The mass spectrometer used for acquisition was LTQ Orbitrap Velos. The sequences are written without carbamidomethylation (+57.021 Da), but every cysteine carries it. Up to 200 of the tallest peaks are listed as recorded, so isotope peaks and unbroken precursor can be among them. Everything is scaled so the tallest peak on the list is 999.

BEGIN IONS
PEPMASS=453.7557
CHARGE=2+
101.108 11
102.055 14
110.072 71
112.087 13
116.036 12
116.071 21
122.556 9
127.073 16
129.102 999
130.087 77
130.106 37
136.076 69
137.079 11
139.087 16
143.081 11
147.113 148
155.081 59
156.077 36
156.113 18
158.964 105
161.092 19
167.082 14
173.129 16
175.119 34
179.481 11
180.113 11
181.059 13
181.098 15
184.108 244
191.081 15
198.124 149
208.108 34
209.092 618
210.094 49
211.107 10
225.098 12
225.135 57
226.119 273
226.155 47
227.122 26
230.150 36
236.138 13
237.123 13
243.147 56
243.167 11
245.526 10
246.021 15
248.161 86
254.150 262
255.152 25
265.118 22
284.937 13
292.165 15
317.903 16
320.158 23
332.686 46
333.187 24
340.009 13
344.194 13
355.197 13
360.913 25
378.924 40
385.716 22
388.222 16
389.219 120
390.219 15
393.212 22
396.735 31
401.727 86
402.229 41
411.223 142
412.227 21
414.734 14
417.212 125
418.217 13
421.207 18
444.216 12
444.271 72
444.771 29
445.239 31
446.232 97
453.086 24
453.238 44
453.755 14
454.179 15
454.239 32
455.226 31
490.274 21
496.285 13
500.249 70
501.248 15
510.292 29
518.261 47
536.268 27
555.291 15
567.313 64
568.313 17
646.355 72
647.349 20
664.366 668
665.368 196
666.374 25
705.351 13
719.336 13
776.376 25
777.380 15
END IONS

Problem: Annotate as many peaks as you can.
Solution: imm K at 101.11, a1+ at 102.06, y1-H2O+ at 129.10, y1-NH3+ at 130.09, y1-H2O+ iso1 at 130.11, y1+ at 147.11, y2-NH3+ at 243.17, y5++ at 332.69, y5++ iso1 at 333.19, internal-LKM(+15.99) at 389.22, internal-LKM(+15.99) iso1 at 390.22, prec-NH3++ at 445.24, prec++ at 453.76, a4+ at 490.27, b4-H2O+ at 500.25, b4-H2O+ iso1 at 501.25, b4+ at 518.26, y4+ at 536.27, y5-H2O+ at 646.36, y5-NH3+ at 647.35, y5+ at 664.37, y5+ iso1 at 665.37, y5+ iso2 at 666.37

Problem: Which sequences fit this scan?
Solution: ELKM(+15.99)ELK
Match confidence: high, 99%

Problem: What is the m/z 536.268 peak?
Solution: The ion at m/z 536.268 is y4+, corresponding to the last 4 residues (MELK), charge 1+.